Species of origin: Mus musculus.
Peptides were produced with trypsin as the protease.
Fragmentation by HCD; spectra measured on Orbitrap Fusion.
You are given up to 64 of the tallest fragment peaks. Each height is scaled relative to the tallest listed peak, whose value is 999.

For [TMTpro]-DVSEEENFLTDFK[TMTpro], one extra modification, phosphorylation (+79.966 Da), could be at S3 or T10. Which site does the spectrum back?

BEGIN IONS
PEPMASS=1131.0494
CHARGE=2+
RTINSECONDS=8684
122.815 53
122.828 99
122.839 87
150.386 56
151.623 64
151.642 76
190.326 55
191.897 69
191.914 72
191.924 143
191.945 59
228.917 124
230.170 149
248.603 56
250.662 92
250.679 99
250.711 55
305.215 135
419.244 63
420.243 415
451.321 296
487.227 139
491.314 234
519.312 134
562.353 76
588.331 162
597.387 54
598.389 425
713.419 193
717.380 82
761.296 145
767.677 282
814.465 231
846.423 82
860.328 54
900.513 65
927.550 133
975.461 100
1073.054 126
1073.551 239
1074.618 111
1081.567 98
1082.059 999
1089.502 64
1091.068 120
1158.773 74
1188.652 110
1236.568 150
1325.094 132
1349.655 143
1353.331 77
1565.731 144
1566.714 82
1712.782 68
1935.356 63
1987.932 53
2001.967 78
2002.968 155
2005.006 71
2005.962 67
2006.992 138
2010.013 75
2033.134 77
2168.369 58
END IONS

The answer is S3, corresponding to [TMTpro]-DVS[Phospho]EEENFLTDFK[TMTpro]. ion(s): y4 at 814.465, y5 at 927.550 and y6 at 1074.618 | fits: S3 | does not fit: T10.

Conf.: almost certain, 99%
Peak annotations: intact tag at 305.215, b1 at 420.243, y1 at 451.321, a2 at 491.314, b2 at 519.312, b3-H3PO4 at 588.331, y2 at 598.389, y3 at 713.419, b4-H3PO4 at 717.380, y4 at 814.465, b5-H3PO4 at 846.423, y5 at 927.550, b6-H3PO4 at 975.461, y6 at 1074.618, precursor-H3PO4 2+ at 1082.059, b7-H3PO4 at 1089.502, y7 at 1188.652, b8-H3PO4 at 1236.568, b9-H3PO4 at 1349.655, b11-H3PO4 at 1565.731